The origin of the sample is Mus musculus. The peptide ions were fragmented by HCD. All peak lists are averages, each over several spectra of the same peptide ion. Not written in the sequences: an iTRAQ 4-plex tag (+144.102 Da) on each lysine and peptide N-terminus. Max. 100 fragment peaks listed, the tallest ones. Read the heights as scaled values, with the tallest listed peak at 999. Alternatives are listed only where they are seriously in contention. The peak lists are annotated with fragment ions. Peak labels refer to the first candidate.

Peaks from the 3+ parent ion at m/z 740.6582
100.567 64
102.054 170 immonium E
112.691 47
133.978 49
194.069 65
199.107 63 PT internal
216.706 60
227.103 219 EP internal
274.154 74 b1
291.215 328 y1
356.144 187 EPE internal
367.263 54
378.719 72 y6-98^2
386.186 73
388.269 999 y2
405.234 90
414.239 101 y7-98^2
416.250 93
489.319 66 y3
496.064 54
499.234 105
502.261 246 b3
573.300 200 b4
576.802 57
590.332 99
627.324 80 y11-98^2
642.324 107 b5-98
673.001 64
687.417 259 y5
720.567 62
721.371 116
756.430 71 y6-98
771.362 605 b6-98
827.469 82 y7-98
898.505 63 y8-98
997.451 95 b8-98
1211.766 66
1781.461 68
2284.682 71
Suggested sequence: EEVAS(ph)EPEEAAS(ph)PTTPK
Match confidence: firm
Lower-ranked matches: n/a
Modified residues: phosphorylation on S5 and phosphorylation on S12 | Molecular formula: C82[13C]6H144N20[15N]2O40P2 | Calculated mass: 2218.9527 Da | Explained intensity: 75% | Cleavages seen: 7 of 16 | Protein: Nucleolar protein 56 (Nop56, Q9D6Z1) | Position in protein: 532-548 | Species: Mus musculus